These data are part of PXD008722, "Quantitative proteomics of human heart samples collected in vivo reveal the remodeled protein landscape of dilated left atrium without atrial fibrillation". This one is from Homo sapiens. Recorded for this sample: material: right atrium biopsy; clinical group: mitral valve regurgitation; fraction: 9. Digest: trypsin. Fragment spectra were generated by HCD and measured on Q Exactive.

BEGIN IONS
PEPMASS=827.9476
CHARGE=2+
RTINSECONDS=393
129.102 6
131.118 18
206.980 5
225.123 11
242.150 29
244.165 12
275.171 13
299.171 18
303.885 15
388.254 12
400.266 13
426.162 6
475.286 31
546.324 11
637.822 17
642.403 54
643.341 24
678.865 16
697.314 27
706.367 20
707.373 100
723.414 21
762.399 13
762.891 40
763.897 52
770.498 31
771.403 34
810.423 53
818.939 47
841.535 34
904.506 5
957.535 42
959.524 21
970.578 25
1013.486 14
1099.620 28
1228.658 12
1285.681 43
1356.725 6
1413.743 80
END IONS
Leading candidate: LQGAGEEEAKGGKRPK (99%)
PTMs: none; Elemental formula: C69H119N23O24; Precursor mass error: +0.5 ppm; Share of listed intensity explained: 67%; Organism: Homo sapiens; Neutral mass: 1653.881 Da
Marked peaks: 129.102 [y1-H2O]; 225.123 [b2-NH3]; 242.150 [b2]; 244.165 [y2]; 299.171 [b3]; 400.266 [y3]; 642.403 [y6]; 643.341 [y12++]; 678.865 [y13++]; 706.367 [b14++]; 707.373 [y14++]; 762.399 [y15-H2O++]; 762.891 [y15-NH3++]; 770.498 [y7]; 771.403 [y15++]; 818.939 [precursor-H2O++]; 841.535 [y8]; 970.578 [y9]; 1013.486 [b10]; 1099.620 [y10]; 1228.658 [y11]; 1285.681 [y12]; 1356.725 [y13]; 1413.743 [y14]